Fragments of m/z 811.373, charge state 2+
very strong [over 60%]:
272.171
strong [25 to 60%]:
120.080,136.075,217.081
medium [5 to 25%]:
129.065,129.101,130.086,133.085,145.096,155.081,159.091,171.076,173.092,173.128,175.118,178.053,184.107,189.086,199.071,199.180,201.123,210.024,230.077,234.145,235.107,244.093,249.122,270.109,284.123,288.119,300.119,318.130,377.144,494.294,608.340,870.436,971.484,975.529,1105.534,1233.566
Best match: TDTADFTFDNFLSK (confidence 0.99)
Modified residues: none
Explained intensity: 40%
Backbone bonds with an ion: 7 of 13
Protein: Sperm-associated microtubule inner protein 4 (Spmip4, Q9D5Y0)
Location: 493-506
Taxon: Mus musculus
Peak assignments:
ion	m/z
y2	234.145
y4	494.294
y5	608.340
y7	870.436
y8	971.484
b2	217.081
b3	318.130
y1-H2O	129.101
y1-NH3	130.086
b2-H2O	199.071
b3-H2O	300.119
a2	189.086
internal DTA-H2O	270.109
internal DTA	288.119
internal FDN	377.144
immonium F	120.080

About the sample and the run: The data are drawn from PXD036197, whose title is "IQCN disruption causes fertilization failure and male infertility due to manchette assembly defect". The sample was sourced from Mus musculus. Experimental condition: strain: C57BL/6J; material: testis; time: 8 weeks of age; extract: calmodulin immunoprecipitation eluate. Cleavage enzyme: trypsin. Mass spectrometer used: Q Exactive HF. Fragment m/z values are singly charged equivalents where a charge could be assigned, and as recorded otherwise.